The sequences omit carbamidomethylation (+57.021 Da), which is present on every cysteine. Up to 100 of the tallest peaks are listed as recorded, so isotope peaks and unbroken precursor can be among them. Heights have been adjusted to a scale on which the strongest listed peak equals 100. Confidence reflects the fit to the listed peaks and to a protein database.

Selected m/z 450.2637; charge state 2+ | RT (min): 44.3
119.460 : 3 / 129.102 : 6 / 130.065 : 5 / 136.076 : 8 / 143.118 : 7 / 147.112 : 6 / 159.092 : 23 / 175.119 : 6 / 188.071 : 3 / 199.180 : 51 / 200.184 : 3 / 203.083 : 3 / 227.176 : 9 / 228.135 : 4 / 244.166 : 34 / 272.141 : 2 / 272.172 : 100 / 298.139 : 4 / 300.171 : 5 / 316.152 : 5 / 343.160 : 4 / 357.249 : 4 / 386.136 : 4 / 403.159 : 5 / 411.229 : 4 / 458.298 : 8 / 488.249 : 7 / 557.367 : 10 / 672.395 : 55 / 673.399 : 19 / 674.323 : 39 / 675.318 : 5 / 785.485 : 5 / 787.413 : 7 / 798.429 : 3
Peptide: GGIDVTLPK
Probability correct: 99%
Molecular formula: C40H70N10O13; Share of listed intensity explained: 35%; Bond coverage: 7 of 8; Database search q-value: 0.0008; Source protein: AHNAK nucleoprotein (Ahnak, A0ABK0LFP9); Species: Rattus norvegicus; Measured neutral mass: 898.513 Da; Residues the ladder does not order: none
Fragment annotation:
y1-H2O 129.102
y1 147.112
b3 228.135
y2 244.166
internal-DVT-H2O 298.139
internal-DVT 316.152
b4 343.160
y3 357.249
y4 458.298
y5 557.367
y6 672.395
y6 isotope 673.399
y7 785.485

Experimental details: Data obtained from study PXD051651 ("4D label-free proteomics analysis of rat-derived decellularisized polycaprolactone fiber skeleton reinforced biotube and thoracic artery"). Sample origin: Rattus norvegicus. Conditions of this sample: material: decellularized polycaprolactone fiber reinforced biotube. Proteolysis: trypsin. Instrument and fragmentation method: Orbitrap Fusion, HCD.